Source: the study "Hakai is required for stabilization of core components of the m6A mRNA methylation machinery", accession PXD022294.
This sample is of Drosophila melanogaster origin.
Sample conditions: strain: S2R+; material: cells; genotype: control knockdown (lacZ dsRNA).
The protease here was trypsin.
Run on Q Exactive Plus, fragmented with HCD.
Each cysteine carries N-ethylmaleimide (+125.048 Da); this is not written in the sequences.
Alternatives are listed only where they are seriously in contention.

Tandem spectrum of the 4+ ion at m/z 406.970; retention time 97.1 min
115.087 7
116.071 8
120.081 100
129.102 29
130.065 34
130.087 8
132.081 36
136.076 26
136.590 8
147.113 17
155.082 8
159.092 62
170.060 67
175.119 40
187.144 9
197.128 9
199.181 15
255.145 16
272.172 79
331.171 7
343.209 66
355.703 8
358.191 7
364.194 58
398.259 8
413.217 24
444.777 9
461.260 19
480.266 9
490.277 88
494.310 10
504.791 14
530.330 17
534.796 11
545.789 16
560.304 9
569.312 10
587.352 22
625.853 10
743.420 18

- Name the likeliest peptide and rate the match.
  WSTLEHKGPVFAPR
Probability correct: 0.99

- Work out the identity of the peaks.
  [(120.081, "immonium F"), (490.277, "y4"), (272.172, "y2"), (343.209, "y3"), (159.092, "immonium W"), (175.119, "y1"), (743.420, "y7"), (255.145, "y2-NH3"), (504.791, "y9 2+"), (625.853, "y11 2+"), (569.312, "y10 2+"), (480.266, "y13 3+"), (197.128, "int PV"), (560.304, "y10-H2O 2+"), (136.590, "y2 2+"), (155.082, "int GP")]

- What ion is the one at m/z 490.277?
  That peak, m/z 490.277, is y4: the last 4 residues (FAPR), charge 1+.

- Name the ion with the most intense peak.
  That peak, m/z 120.081, is immonium F: the immonium ion of phenylalanine.

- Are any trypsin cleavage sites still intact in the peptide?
  Missed cleavage count: 1; located after K7.

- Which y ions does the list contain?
  y1, y2, y3, y4, y7, y9, y10, y11 and y13.